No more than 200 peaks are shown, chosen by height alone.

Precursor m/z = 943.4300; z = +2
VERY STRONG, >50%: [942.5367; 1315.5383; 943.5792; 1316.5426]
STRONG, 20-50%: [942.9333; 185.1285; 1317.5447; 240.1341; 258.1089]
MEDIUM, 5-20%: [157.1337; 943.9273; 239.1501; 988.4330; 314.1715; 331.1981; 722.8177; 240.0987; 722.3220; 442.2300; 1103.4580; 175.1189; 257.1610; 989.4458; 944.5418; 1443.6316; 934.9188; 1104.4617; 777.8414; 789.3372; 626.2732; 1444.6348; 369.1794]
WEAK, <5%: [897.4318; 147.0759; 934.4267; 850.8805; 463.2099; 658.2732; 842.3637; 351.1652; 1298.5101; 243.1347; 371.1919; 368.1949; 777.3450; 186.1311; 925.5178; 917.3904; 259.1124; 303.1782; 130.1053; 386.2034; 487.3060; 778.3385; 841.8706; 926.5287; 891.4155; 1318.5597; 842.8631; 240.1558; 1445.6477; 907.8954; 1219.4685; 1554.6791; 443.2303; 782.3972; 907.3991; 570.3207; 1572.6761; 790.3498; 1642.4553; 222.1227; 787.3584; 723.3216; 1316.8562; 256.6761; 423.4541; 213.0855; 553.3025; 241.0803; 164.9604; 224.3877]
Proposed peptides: {"ALEQKPDDAQYYC(cam)QR at M+1": "fairly confident"}
Modified residues: carbamidomethylation on C13; Elemental formula: C80H121N23O28S; Monoisotopic mass: 1883.8472 Da; Explained intensity: 59%; Backbone bonds with an ion: 12 of 14; Protein match: Protein SGT1 homolog (SUGT1, Q9Y2Z0); Taxon: Homo sapiens; Observed mass: 1884.845 Da (M+1 peak); Order not shown by the fragments: A1-L2, P6-D7
Fragment matches:
157.1337,a2
175.1189,y1
185.1285,b2
186.1311,b2 isotope
213.0855,internal PD
240.0987,internal EQ-H2O
243.1347,internal LE
257.1610,internal QK
258.1089,internal EQ
259.1124,internal EQ isotope
303.1782,y2
314.1715,b3
368.1949,internal EQK-H2O
371.1919,internal LEQ
386.2034,internal EQK
442.2300,b4
443.2303,b4 isotope
463.2099,y3
553.3025,b5-NH3
570.3207,b5
626.2732,y4
658.2732,y10++
722.3220,y11++
722.8177,y11++ isotope
723.3216,y11++ 2nd isotope
777.3450,y12-H2O++
777.8414,y12-NH3++
778.3385,y12-NH3++ isotope
782.3972,b7
789.3372,y5
841.8706,y13-H2O++
842.3637,y13-NH3++
842.8631,y13-NH3++ isotope
897.4318,b8
917.3904,y6
934.4267,precursor-NH3++
942.9333,precursor++
988.4330,y7
1103.4580,y8
1104.4617,y8 isotope
1298.5101,y10-NH3
1315.5383,y10
1316.5426,y10 isotope
1317.5447,y10 2nd isotope
1443.6316,y11
1444.6348,y11 isotope
1445.6477,y11 2nd isotope
1554.6791,y12-NH3

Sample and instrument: Sample from Homo sapiens. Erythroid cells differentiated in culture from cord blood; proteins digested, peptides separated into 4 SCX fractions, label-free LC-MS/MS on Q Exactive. The sample: material: erythroid cells differentiated from umbilical cord blood; fraction: SCX fraction 3; method: label-free, Q Exactive. Protease used: trypsin. The fragments were produced by HCD.